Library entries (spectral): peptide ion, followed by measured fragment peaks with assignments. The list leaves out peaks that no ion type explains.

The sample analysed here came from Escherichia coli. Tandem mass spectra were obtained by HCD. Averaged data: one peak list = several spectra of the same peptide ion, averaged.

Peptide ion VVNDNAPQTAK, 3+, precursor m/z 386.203
544.309	100 y5
171.149	62 a2
319.197	50 y3
226.118	50 PQ internal
129.102	48 y1-H2O
147.113	42 y1
199.144	35 b2
327.166	31 PQT internal
130.087	28 y1-NH3
272.658	27 y5++
344.120	26 NDN internal
430.230	26 y4-NH3
218.150	22 y2
428.216	20 b4
447.257	15 y4
429.248	13 y4-H2O
443.185	13 VNDN internal
283.140	12 NAP internal
313.186	12 b3
542.257	12 b5
309.156	12 PQT-H2O internal
526.299	10 y5-H2O
329.145	10 VND internal
198.124	9 PQ-CO internal
169.097	9 AP internal
214.118	9 VN internal
525.229	8 b5-NH3
173.092	6 TA internal
141.102	6 AP-CO internal
145.097	5 TA-CO internal
200.140	5 y2-H2O
Estimated probability: 99%

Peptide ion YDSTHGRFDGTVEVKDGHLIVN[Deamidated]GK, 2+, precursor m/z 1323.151
110.071	100 imm. H
1079.451	86 b9
319.160	69 y3
308.171	56 GHL internal
204.134	43 y2
310.114	42 DGH internal
418.228	41 y4
129.102	41 y1-H2O
1057.996	37 b19++
423.197	37 DGHL internal
1465.627	34 b13
531.313	31 y5
1114.536	24 b20++
251.149	24 HL internal
838.477	23 y8
421.255	23 GHLI internal
136.075	22 imm. Y
1001.453	20 b18++
644.396	19 y6
1564.695	19 b14
301.150	17 y3-H2O
400.218	16 y4-H2O
1049.489	15 b19-NH3++
1807.811	15 b16
438.208	14 KDGH internal
1221.578	14 b22++
817.355	12 b7
1308.584	12 a12
1164.066	12 b21++
223.155	12 HL-CO internal
733.819	12 b13++ isotope
147.112	11 y1
1048.986	11 b19-H2O++
733.317	10 b13++
1336.584	10 b12
1314.633	10 precursor-NH3++
Estimated probability: 99%